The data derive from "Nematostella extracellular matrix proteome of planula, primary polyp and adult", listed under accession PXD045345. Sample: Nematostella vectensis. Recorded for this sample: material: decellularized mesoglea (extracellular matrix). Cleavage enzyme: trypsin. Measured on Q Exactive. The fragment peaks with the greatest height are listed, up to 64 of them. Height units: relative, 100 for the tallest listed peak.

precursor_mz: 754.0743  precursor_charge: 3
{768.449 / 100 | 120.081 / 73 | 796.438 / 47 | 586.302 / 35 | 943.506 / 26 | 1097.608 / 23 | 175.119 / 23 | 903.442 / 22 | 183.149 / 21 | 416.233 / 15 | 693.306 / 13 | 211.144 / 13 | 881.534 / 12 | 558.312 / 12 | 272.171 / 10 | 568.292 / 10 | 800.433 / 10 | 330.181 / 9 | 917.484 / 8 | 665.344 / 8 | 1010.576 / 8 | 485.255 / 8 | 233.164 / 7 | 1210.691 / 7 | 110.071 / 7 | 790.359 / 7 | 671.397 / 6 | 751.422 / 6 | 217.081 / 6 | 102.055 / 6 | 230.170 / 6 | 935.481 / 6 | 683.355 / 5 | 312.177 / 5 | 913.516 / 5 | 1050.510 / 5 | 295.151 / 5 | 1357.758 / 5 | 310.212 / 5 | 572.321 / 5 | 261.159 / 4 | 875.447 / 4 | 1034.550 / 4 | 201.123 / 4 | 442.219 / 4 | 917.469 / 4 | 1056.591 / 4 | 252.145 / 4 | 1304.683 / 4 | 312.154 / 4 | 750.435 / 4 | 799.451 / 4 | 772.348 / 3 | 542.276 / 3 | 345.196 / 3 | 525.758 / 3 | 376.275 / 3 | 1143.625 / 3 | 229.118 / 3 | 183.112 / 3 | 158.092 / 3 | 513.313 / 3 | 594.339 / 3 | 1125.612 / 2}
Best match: none found